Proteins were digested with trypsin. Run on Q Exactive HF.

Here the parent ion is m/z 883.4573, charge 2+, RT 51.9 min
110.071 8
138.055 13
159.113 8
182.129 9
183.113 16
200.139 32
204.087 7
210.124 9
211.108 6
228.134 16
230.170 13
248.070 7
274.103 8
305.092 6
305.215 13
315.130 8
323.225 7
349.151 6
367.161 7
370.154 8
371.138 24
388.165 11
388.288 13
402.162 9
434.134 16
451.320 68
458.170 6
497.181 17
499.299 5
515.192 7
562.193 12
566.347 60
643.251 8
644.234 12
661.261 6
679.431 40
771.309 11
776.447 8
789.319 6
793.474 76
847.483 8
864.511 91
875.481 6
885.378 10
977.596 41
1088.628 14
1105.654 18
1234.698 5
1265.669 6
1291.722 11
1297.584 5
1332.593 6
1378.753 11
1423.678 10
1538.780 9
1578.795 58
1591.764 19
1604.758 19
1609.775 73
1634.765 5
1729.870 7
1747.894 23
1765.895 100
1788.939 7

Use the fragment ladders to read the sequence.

The precursor at m/z 883.4573, charge 2+, has a neutral mass of 1764.900 Da.

Series: y; read from: C-terminus; start: water plus a proton (19.018):
y1 451.320: +432.302 = K(+304.21)
y2 566.347: +115.027 = D
y3 679.431: +113.084 = L/I
y4 793.474: +114.043 = N
y5 864.511: +71.037 = A
y6 977.596: +113.085 = L/I
y7 1105.654: +128.058 = Q
y8 1234.698: +129.044 = E
y9 1291.722: +57.024 = G
y10 1378.753: +87.031 = S
y11 1538.780: +160.027 = C(+57.02)
Intact peptide (MH+) less the final y ion: 227.13 = a gap (could be A + R, or L/I + N, or Q + V, in either order)

b ions, from the N-terminus, starting at a proton (1.007):
b2 228.134: +227.127 = a gap (could be A + R, or L/I + N, or Q + V, in either order)
b3 388.165: +160.031 = C(+57.02)
b 661.261: +273.096 = a gap (could be C(+57.02) + L/I, or S + W, in either order)
b 789.319: +128.058 = Q

So far the sequence reads <gap 227.127>C(+57.02)SGEQLANLDK(+304.21), with masses in place of the unread parts. I and L are not distinguished.

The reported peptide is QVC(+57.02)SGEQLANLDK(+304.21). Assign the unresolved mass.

QV accounts for the 227.127 gap (calc. 227.127).
The peptide's calculated mass is 1764.900 Da.

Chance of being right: 0.99
Fragment assignments:
200.139	a2
210.124	b2-H2O
211.108	b2-NH3
228.134	b2
248.070	internal C(+57.02)S
274.103	internal SGE
305.092	internal C(+57.02)SG
305.215	tag ion
315.130	internal GEQ
370.154	b3-H2O
371.138	b3-NH3
388.165	b3
402.162	internal SGEQ
434.134	internal C(+57.02)SGE
451.320	y1
458.170	b4-NH3
515.192	b5-NH3
566.347	y2
643.251	b6-H2O
644.234	b6-NH3
661.261	b6
679.431	y3
771.309	b7-H2O
776.447	y4-NH3
789.319	b7
793.474	y4
847.483	y5-NH3
864.511	y5
885.378	b8-NH3
977.596	y6
1088.628	y7-NH3
1105.654	y7
1234.698	y8
1291.722	y9
1297.584	b12-H2O
1378.753	y10
1538.780	y11